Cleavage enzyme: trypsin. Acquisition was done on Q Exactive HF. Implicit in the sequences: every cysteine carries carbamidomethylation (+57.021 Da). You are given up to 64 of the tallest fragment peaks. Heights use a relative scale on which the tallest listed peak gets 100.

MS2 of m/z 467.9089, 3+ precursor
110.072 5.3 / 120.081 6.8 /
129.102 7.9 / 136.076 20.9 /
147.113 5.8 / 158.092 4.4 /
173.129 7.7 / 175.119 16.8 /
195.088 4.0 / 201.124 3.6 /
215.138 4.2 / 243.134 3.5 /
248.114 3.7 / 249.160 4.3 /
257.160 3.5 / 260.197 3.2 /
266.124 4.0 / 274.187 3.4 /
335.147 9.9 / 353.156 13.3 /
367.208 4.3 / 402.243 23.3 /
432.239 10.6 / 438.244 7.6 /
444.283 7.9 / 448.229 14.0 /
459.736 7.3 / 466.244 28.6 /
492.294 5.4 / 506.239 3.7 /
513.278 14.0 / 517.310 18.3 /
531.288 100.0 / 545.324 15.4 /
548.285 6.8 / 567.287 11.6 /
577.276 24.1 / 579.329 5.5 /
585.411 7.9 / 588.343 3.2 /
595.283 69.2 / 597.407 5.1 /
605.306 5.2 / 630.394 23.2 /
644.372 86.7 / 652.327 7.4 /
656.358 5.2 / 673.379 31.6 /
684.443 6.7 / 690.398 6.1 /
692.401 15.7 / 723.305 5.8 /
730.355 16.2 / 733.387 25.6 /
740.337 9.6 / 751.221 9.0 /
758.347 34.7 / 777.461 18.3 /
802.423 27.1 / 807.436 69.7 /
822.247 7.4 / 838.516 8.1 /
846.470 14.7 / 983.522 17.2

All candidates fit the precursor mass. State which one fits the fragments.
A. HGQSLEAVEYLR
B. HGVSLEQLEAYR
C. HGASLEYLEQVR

Option C.

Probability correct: 0.99
Peak assignments:
mz,ion
110.07,immonium H
136.08,immonium Y
158.09,y1-NH3
173.13,SL-CO internal
175.12,y1
195.09,b2
201.12,SL internal
215.14,LE-CO internal
243.13,LE internal
248.11,b3-H2O
257.16,y2-NH3
266.12,b3
274.19,y2
335.15,b4-H2O
353.16,b4
402.24,y3
438.24,a5
448.23,b5-H2O
459.74,y7-H2O++
466.24,b5
513.28,y4-H2O
531.29,y4
567.29,a6
577.28,b6-H2O
595.28,b6
644.37,y5
730.36,a7
740.34,b7-H2O
758.35,b7
807.44,y6